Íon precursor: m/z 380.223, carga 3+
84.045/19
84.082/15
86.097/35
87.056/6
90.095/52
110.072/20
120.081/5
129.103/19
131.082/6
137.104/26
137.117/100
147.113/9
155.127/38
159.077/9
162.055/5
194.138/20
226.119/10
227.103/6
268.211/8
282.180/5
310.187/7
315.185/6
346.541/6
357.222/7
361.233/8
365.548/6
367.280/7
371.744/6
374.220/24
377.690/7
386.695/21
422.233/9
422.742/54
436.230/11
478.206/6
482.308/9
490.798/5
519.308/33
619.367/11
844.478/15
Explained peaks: 155.13 -> y1 +K(+8.01), 268.21 -> y2 +L, 367.28 -> y3 +V, 482.31 -> y4 +D, 619.37 -> y5 +H, 310.19 -> y5^2, 374.22 -> y6^2 +Q, 844.48 -> y7 +P, 422.74 -> y7^2, 490.80 -> y8^2 +K(+8.01), 519.31 -> y9^2 +G, 346.54 -> y9^3, 159.08 -> b2 +TG, 386.70 -> b7^2, 436.23 -> b8^2 +V, 137.12 -> y1-H2O, 377.69 -> b7-H2O^2, 131.08 -> a2, 194.14 -> internal-GK(+8.01), 226.12 -> internal-PQ, 478.21 -> internal-PQHD, 84.05 -> imm Q-NH3, 86.10 -> imm L/I, 110.07 -> imm H
Proposed sequence: TGK(+8.01)PQHDVLK(+8.01)
Reliability: confident, 99%
Lower-ranked matches: nothing close
Modifications: a heavy SILAC label on K3 and a heavy SILAC label on K10
Matched intensity: 72%
Bonds covered: 9 of 9
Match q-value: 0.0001
From protein: Serine/threonine-protein phosphatase 2B catalytic subunit 3 (CanA-14F, Q9VXF1)
Location: 112-121
Organism: Drosophila melanogaster

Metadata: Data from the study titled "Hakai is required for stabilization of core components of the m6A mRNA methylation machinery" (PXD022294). Origin (species): Drosophila melanogaster. Experimental condition: strain: S2R+; material: cells; silac mix: Hakai knockdown (heavy) vs lacZ control knockdown (light), forward. The protein sample was treated with trypsin for digestion. Peptides were fragmented with HCD and the spectra were recorded on Q Exactive Plus.